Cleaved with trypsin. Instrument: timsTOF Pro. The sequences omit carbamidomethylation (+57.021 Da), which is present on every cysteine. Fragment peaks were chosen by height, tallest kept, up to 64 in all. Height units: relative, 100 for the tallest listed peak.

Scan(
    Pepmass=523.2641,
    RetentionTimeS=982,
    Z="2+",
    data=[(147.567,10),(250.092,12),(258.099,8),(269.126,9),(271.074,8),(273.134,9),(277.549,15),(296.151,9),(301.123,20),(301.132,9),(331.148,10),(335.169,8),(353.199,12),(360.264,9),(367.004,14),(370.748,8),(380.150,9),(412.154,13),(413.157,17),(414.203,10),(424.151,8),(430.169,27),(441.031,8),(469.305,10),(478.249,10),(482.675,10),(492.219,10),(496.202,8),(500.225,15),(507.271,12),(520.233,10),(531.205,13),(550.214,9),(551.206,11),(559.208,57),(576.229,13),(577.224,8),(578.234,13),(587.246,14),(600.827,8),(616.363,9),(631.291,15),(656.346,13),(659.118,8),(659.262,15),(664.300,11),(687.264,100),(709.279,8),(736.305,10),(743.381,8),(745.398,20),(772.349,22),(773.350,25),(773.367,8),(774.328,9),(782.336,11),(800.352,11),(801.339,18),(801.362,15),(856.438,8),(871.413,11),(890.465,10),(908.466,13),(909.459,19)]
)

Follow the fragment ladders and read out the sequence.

The precursor's neutral mass is 1044.514 Da, given m/z 523.2641 and charge 2+.

From a start of water plus a proton (19.018), the y ions read from the C-terminal end:
y? 616.363: +597.345 = a gap that this step does not resolve
y? 745.398: +129.035 = E
y? 908.466: +163.068 = Y
From the last y ion up to MH+: 137.05 = H

Series: b; read from: N-terminus; start: a proton (1.007):
b2 301.132: +300.125 = maybe H + Y, or N + W; order not shown
b3 430.169: +129.037 = E
b4 559.208: +129.039 = E
b5 687.264: +128.056 = Q
b6 800.352: +113.088 = L/I
Step from the last b ion to MH+ less water: 227.16 = maybe K + V; order not shown

Sequence with mass gaps: HYEEQL<227.16>. Read L as L or I.

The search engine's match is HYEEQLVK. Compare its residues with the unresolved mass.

227.16: VK, 227.163 by calculation
Whole peptide: calculated 1044.524 Da, measured 1044.514.

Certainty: 0.99
Fragment ions: y5 (616.363), y6 (745.398), y7 (908.466), b2 (301.132), b3 (430.169), b4 (559.208), b5 (687.264), b6 (800.352), y7-H2O (890.465), b3-H2O (412.154), b6-H2O (782.336), a2 (273.134), internal YEEQ (550.214)